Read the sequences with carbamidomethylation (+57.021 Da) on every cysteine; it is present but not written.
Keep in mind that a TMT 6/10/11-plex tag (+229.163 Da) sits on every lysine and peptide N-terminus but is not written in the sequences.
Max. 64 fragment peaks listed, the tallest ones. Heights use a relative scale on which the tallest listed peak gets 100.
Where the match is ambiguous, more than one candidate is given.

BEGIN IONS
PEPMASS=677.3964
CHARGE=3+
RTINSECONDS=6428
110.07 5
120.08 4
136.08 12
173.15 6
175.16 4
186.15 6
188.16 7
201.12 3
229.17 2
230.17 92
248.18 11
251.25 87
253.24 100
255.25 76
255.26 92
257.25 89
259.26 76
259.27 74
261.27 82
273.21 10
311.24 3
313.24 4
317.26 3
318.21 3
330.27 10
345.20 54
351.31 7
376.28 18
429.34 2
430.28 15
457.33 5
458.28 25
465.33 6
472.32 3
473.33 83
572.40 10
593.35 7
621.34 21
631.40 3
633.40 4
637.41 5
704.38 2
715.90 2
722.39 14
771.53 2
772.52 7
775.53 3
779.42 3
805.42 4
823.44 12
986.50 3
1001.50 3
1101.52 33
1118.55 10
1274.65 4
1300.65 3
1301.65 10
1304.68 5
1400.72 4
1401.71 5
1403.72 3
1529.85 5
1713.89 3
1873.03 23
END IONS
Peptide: DIYTTYDKVPK
How sure: high, 99%
Monoisotopic mass: 2029.1704 Da | Share of listed intensity explained: 32% | Bond coverage: 10 of 10 | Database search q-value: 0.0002
Labelled peaks: whole tag 230.17, y_2 473.33, b_1 345.20, b_7 1101.52, b_2 458.28, b_3 621.34, y_1 376.28, a_2 430.28, b_4 722.39, Y immonium 136.08, b_5 823.44, y_3 572.40, a_3 593.35, y_4²⁺ 465.33, b_5-H2O 805.42, b_6 986.50, b_4-H2O 704.38

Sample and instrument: Taxon: Mytilus galloprovincialis. Conditions of this sample: material: oocytes; multiplexed conditions: seawater control, DMSO 1.5 M, ethylene glycol 1.5 M, each cryoprotectant with flash freezing or monitored slow freezing; fraction: 5. Peptides were generated by digestion with trypsin. Acquired on LTQ Orbitrap Elite.